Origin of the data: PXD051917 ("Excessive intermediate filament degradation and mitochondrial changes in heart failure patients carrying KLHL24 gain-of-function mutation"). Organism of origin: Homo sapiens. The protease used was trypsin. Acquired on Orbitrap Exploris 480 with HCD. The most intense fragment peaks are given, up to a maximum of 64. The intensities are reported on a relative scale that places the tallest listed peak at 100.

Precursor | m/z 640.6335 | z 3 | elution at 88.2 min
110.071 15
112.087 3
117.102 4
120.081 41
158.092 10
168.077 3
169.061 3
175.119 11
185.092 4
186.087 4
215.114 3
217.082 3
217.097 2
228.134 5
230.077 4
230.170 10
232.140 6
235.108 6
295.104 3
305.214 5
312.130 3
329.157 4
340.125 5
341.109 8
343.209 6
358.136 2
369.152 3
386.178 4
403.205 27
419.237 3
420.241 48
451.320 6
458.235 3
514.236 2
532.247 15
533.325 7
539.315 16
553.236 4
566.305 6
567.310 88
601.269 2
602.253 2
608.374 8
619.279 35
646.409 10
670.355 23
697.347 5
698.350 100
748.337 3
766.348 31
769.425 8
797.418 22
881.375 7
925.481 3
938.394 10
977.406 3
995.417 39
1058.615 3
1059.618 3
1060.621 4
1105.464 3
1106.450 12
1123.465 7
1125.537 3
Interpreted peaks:
175.119 y1 +R
232.140 y2 +G
403.205 y4 +GN
532.247 y5 +E
619.279 y6 +S
766.348 y7 +F
881.375 y8 +D
938.394 y9 +G
995.417 y10 +G
420.241 b1 +[+304.2071]-D
567.310 b2 +F
698.350 b3 +M
797.418 b4 +V
925.481 b5 +Q
158.092 y1-NH3
215.114 y2-NH3
329.157 y3-NH3
386.178 y4-NH3
514.236 y5-H2O
601.269 y6-H2O
602.253 y6-NH3
748.337 y7-H2O
977.406 y10-H2O
1105.464 y11-H2O
1106.450 y11-NH3
553.236 y11-H2O++
539.315 a2
670.355 a3
769.425 a4
186.087 QG internal
217.082 SE internal
217.097 FS-H2O internal
228.134 VQ internal
230.077 GGD internal
235.108 FS internal
358.136 QGGD internal
112.087 R-NH3 immonium
120.081 F immonium
305.214 intact tag
Top hit: [+304.2071]-DFMVQGGDFSEGNGR
Match probability: 99%
Modified residues: a TMTpro tag on the N-terminus; Chemical formula: C75[13C]7H123N21[15N]2O28S; Calculated mass: 1918.8804 Da; Share of listed intensity explained: 82%; Backbone bonds with an ion: 13 of 14; From protein: Peptidyl-prolyl cis-trans isomerase G (PPIG, Q13427); Order not shown by the fragments: G12-N13